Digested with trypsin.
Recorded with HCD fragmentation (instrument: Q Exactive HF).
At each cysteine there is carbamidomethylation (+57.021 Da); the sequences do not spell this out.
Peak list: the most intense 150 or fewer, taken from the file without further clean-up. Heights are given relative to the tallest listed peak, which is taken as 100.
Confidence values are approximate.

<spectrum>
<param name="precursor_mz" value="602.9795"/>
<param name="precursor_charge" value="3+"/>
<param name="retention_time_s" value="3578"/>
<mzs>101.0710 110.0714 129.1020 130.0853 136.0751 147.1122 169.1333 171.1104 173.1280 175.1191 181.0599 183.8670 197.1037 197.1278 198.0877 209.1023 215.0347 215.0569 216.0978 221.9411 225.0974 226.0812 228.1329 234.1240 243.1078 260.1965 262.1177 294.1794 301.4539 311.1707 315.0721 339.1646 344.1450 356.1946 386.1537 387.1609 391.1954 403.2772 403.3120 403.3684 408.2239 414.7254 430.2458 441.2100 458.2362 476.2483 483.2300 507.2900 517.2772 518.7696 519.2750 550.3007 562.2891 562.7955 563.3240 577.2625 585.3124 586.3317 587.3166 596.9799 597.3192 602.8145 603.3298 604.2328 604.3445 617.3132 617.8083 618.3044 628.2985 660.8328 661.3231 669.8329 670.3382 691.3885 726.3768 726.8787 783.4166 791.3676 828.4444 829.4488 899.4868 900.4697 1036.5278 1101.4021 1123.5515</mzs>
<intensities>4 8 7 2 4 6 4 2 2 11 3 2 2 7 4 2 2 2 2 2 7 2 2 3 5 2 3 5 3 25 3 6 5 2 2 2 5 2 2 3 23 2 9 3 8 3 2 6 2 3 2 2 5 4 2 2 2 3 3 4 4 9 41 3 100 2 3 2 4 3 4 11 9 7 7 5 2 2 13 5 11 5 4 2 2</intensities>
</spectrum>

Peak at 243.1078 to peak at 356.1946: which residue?
The gap comes to 113.0868. The residue that fits is leucine or isoleucine (L/I), residue mass 113.0841.

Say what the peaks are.
* 175.1191 = y1
* 563.3240 = y4
* 691.3885 = y5
* 828.4444 = y6
* 414.7254 = y6++
* 899.4868 = y7
* 1036.5278 = y8
* 518.7696 = y8++
* 1123.5515 = y9
* 562.2891 = y9++
* 669.8329 = y11++
* 726.3768 = y12++
* 243.1078 = b2
* 356.1946 = b3
* 617.3132 = y10-H2O++
* 617.8083 = y10-NH3++
* 660.8328 = y11-H2O++
* 661.3231 = y11-NH3++
* 225.0974 = b2-H2O
* 226.0812 = b2-NH3
* 339.1646 = b3-NH3
* 101.0710 = a1
* 596.9799 = p-H2O+++
* 517.2772 = internal QQFL
* 110.0714 = immonium H
* 519.2750 = y8++ isotope
* 562.7955 = y9++ isotope
* 597.3192 = p-H2O+++ isotope
* 618.3044 = y10-NH3++ isotope
* 670.3382 = y11++ isotope
* 726.8787 = y12++ isotope
* 829.4488 = y6 isotope

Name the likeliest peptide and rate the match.
QNLLSQSHAHQQFLR, 90%

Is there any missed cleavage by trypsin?
There are none.